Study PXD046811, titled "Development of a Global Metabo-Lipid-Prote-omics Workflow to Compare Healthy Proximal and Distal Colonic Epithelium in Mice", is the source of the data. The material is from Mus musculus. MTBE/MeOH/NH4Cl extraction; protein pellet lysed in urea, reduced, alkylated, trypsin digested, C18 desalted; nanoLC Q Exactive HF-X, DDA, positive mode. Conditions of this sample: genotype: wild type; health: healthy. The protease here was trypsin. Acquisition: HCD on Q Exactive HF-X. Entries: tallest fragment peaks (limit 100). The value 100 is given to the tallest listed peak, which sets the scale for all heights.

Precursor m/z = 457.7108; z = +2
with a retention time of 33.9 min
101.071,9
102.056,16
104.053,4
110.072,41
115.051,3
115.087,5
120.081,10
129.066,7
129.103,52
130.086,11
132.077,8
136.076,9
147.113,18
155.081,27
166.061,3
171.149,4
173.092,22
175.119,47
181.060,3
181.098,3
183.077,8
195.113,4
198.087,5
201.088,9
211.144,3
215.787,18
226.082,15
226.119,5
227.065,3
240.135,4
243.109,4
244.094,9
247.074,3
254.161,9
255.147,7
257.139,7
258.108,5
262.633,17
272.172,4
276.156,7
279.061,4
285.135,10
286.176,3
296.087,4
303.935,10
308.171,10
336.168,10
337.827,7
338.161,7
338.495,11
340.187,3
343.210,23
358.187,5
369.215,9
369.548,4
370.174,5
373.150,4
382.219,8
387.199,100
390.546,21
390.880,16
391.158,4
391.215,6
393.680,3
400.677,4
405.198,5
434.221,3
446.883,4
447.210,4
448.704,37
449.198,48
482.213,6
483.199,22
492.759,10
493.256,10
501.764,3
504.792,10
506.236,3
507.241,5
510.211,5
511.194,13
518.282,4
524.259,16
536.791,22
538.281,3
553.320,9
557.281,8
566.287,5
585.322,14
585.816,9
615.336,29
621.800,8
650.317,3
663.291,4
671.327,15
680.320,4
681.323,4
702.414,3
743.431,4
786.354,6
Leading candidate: QDFHPDR 95%
Elemental formula: C39H55N13O13
Calculated monoisotopic mass: 913.4042 Da
Error: +3.1 ppm
Matched intensity: 38%
Bond coverage: 5 of 6
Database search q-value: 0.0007
Protein match: Filamin-A (Flna, Q8BTM8)
Position in protein: 668-674
Precursor neutral mass: 913.407 Da
Specificity: one end was not made by the enzyme
Peak identities:
175.119  y1+
387.199  y3+
524.259  y4+
262.633  y4++
671.327  y5+
336.168  y5++
786.354  y6+
393.680  y6++
244.094  b2+
391.158  b3+
370.174  y3-NH3+
226.082  b2-H2O+
227.065  b2-NH3+
373.150  b3-H2O+
510.211  b4-H2O+
511.194  b4-NH3+
101.071  a1+
448.704  prec-H2O++
449.198  prec-NH3++
110.072  imm H
120.081  imm F